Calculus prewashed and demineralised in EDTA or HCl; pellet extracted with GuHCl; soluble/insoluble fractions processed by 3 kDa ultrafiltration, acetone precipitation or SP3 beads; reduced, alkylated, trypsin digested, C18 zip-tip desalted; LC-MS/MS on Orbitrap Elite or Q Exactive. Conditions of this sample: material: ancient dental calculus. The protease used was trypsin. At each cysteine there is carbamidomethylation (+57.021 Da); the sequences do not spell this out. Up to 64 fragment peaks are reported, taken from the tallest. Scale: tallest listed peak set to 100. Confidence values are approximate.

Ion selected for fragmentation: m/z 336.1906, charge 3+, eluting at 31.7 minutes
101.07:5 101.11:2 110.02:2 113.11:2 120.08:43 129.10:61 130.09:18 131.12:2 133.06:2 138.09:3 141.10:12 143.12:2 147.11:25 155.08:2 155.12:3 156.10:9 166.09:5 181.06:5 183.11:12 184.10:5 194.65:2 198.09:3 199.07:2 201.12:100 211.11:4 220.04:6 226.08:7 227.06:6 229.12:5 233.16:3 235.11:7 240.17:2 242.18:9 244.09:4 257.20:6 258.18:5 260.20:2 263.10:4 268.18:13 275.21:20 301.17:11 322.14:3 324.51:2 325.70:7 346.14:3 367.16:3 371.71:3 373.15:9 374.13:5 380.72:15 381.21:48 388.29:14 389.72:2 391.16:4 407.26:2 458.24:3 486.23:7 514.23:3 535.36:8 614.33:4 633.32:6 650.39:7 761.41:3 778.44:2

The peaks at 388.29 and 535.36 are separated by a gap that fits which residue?
A difference of 147.07 is observed; it matches phenylalanine (F), residue mass 147.07.

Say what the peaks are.
101.07,imm(Q)
101.11,imm(K)
120.08,imm(F)
129.10,y1-H2O
130.09,y1-NH3
147.11,y1
194.65,y3++
201.12,a2
211.11,b2-H2O
229.12,b2
235.11,int N(+0.98)F-CO
242.18,int LK
244.09,int QN(+0.98)
257.20,y2-H2O
258.18,y2-NH3
263.10,int N(+0.98)F
268.18,y4++
275.21,y2
325.70,y5++
381.21,y6-NH3++
388.29,y3
389.72,y6++
391.16,int QN(+0.98)F
535.36,y4
650.39,y5
761.41,y6-NH3
778.44,y6

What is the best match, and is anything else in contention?
DLQN(+0.98)FLKK (confidence 99%)

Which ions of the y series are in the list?
y1, y2, y3, y4, y5 and y6.

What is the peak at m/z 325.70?
mz=325.70; ion=y5++; description=the last 5 residues (NFLKK), charge 2+